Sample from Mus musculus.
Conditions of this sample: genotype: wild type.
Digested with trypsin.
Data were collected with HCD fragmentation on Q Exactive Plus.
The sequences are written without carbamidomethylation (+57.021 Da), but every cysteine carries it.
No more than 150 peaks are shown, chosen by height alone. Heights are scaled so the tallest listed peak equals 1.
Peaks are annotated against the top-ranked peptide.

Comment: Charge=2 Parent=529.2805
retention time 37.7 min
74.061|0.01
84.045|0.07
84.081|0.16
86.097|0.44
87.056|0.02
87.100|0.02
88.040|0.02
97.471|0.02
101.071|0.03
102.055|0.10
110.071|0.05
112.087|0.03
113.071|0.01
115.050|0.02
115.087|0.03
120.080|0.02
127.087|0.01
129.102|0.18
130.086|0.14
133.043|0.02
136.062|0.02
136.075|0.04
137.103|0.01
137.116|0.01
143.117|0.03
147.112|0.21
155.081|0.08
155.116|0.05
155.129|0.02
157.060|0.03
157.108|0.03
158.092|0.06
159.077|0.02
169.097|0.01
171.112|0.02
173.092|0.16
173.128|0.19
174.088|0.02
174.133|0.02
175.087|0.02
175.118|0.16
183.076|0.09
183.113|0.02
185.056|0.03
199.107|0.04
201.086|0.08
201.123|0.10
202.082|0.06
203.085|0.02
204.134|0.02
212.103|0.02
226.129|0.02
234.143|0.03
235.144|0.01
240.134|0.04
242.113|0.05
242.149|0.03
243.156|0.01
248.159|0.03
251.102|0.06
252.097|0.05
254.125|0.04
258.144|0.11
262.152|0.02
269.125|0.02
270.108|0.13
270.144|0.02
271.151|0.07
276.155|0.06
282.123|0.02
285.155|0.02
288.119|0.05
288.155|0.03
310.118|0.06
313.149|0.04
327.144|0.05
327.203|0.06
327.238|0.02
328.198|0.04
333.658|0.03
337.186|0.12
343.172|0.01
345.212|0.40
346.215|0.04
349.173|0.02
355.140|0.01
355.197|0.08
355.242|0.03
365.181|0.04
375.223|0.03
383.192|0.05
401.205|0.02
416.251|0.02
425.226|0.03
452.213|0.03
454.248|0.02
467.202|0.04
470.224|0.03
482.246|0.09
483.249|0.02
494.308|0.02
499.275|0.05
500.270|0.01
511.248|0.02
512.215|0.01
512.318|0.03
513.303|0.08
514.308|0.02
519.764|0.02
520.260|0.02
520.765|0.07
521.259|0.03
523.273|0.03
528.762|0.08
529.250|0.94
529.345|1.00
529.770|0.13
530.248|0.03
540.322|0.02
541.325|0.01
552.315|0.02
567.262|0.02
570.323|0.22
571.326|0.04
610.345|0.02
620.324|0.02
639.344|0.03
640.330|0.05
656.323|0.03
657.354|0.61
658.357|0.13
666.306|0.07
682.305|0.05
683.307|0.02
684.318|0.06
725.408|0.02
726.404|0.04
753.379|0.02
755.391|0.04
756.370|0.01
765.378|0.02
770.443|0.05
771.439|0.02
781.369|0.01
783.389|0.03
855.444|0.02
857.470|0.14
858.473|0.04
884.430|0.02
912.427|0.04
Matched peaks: 74.061 is immonium T; 84.081 is immonium K-17; 86.097 is immonium L/I; 87.100 is immonium L/I+i; 102.055 is a1; 127.087 is GP-28 internal; 129.102 is y1-18; 130.086 is y1-17; 147.112 is y1; 155.081 is GP internal; 159.077 is AS internal; 169.097 is PA internal; 171.112 is PT-28 internal; 173.092 is a2; 173.128 is SI-28 internal; 174.133 is SI-28 internal+i; 183.076 is b2-18; 183.113 is SI-18 internal; 199.107 is PT internal; 201.086 is b2; 201.123 is SI internal; 240.134 is ISG-18 internal; 242.113 is SGP internal; 248.159 is y2; 258.144 is ISG internal; 270.108 is b3-18; 270.144 is APT internal; 288.119 is b3; 288.155 is SIS internal; 313.149 is SGPA internal; 327.203 is y3-18; 345.212 is y3; 346.215 is y3+i; 355.197 is ISGP internal; 383.192 is b4-18; 401.205 is b4; 416.251 is y4; 470.224 is b5-18; 513.303 is y5; 514.308 is y5+i; 520.765 is prec-17^2; 552.315 is y6-18; 570.323 is y6; 571.326 is y6+i; 639.344 is y7-18; 640.330 is y7-17; 657.354 is y7; 658.357 is y7+i; 770.443 is y8; 771.439 is y8+i; 857.470 is y9; 858.473 is y9+i
Proposed peptide: Q[Deamidated]ASISGPAPTK
Estimated confidence: 0.99
Formula: C45H76N12O17
Precursor mass error: +1.2 ppm
Share of listed intensity explained: 48%
Cleavages seen: 9 of 10
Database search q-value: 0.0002
Precursor neutral mass: 1056.546 Da